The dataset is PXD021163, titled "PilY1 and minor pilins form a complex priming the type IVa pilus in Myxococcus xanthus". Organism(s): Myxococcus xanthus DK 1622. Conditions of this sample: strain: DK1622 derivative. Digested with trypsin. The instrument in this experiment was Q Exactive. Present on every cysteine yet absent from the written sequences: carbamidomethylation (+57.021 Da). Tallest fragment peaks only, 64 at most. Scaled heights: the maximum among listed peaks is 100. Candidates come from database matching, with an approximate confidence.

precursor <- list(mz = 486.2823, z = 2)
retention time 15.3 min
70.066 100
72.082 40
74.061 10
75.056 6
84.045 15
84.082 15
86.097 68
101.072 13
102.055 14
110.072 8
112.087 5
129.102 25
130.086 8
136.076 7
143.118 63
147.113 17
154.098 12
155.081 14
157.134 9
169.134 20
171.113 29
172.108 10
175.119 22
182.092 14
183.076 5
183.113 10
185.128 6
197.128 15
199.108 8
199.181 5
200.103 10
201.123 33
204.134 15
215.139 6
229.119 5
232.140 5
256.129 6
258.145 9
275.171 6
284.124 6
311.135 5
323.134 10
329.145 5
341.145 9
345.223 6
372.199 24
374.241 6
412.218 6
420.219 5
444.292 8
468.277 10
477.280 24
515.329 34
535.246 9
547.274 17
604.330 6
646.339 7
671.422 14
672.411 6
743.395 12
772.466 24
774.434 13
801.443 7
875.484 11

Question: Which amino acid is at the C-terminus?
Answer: Arginine, i.e. R.

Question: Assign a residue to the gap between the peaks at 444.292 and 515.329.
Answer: The separation is 71.037, consistent with alanine (A) at residue mass 71.037.

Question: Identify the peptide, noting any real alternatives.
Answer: QATGVAVVAR (confidence 90%)

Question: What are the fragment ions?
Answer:
| m/z | ion |
|---|---|
| 72.082 | immonium V |
| 515.329 | y5 |
| 772.466 | y8 |
| 477.280 | precursor-H2O^2 |
| 175.119 | y1 |
| 84.045 | immonium Q-NH3 |
| 182.092 | b2-H2O |
| 671.422 | y7 |
| 101.072 | a1 |
| 74.061 | immonium T |
| 200.103 | b2 |
| 172.108 | a2 |
| 258.145 | internal TGV |
| 341.145 | b4-NH3 |
| 444.292 | y4 |
| 345.223 | y3 |
| 284.124 | b3-NH3 |
| 112.087 | immonium R-NH3 |
| 183.076 | b2-NH3 |

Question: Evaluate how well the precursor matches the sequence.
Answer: A theoretical m/z of 486.2853 puts the error at -6.1 ppm.

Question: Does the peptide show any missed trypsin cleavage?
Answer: No missed sites.

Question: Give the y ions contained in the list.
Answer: y1, y3, y4, y5, y7 and y8.

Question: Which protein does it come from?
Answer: Methyl-accepting chemotaxis protein (MXAN_6962, Q1CWZ6), residues 721 to 730.